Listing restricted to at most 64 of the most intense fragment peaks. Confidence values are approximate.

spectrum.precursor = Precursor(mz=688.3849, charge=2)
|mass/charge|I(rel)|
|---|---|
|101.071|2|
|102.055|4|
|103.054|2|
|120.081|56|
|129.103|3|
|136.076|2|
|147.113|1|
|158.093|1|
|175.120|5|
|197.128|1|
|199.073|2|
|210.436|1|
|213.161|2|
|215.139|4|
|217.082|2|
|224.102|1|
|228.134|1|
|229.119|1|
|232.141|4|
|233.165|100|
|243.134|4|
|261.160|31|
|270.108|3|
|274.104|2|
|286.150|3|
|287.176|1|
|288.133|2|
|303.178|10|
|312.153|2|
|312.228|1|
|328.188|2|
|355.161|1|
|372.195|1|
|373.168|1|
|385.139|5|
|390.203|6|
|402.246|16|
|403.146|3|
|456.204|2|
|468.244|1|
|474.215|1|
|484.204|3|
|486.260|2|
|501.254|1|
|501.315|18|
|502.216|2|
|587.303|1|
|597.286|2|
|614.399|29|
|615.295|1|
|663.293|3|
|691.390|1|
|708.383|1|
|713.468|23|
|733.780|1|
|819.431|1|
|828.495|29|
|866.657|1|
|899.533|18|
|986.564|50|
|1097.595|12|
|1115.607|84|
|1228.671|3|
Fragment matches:
y1 +R: 175.120
y2 +G: 232.141
y3 +A: 303.178
y4 +V: 402.246
y5 +V: 501.315
y6 +L: 614.399
y7 +V: 713.468
y8 +D: 828.495
y9 +A: 899.533
y10 +S: 986.564
y11 +E: 1115.607
b2 +FI: 261.160
b3 +E: 390.203
b6 +SAD: 663.293
y1-NH3: 158.093
y3-NH3: 286.150
y11-H2O: 1097.595
b3-H2O: 372.195
a2: 233.165
ES-H2O internal: 199.073
VL internal: 213.161
IE-CO internal: 215.139
ES internal: 217.082
VAG internal: 228.134
IE internal: 243.134
SAD internal: 274.104
VLV internal: 312.228
DVL internal: 328.188
ESAD internal: 403.146
imm(E): 102.055
imm(F): 120.081
Ranking: {"FIESADVLVVAGR": 0.99}
Precursor mass error: +3.3 ppm | Matched intensity: 91% | Cleavages seen: 11 of 12 | From protein: Electron transfer flavoprotein FAD-binding domain protein (etfA, B0MCR0)

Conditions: The study covers Anaerostipes caccae and Pseudoramibacter alactolyticus. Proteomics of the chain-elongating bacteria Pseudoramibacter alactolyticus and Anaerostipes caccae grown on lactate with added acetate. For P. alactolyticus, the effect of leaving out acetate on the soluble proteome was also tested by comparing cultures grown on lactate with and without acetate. Protease for the digest: trypsin. Instrument = Q Exactive; fragmentation = HCD.